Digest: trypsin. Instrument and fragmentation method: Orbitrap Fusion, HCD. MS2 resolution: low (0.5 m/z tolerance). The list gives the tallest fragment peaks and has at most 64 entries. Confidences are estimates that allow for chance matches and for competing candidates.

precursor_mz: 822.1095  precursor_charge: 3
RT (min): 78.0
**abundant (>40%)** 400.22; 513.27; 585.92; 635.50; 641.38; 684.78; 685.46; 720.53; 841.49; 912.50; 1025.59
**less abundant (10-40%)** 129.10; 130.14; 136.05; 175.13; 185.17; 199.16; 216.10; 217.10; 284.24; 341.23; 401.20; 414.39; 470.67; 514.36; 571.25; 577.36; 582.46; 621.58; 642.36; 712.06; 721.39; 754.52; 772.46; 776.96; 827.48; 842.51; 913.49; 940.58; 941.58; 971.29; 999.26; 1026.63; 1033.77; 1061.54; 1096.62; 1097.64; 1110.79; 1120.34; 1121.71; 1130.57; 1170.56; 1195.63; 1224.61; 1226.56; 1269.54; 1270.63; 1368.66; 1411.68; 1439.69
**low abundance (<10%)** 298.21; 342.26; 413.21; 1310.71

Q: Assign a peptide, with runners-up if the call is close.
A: NTETSRPSPEAVVALASLQLPAGR
Estimated probability: 0.99
Not ruled out: nothing close

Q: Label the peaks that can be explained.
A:
y1: 175.13
b2-NH3: 199.16
b2: 216.10
y4: 400.22
y4 isotope: 401.20
y5: 513.27
y5 isotope: 514.36
b11++: 585.92
b12++: 635.50
y6: 641.38
y6 isotope: 642.36
b13++: 684.78
b14++: 720.53
y7: 754.52
b15++: 776.96
y8: 841.49
y8 isotope: 842.51
y9: 912.50
y9 isotope: 913.49
y10: 1025.59
y10 isotope: 1026.63
y11: 1096.62
y11 isotope: 1097.64
b11: 1170.56
y12: 1195.63
b12: 1269.54
b12 isotope: 1270.63
b13: 1368.66
b14: 1439.69

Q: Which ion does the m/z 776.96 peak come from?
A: That's b15++ at m/z 776.96, in other words the first 15 residues (NTETSRPSPEAVVAL), charge 2+.

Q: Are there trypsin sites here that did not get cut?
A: Missed sites: 0.

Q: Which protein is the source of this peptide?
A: Cullin-9 (Cul9, Q80TT8), residues 1976 to 1999.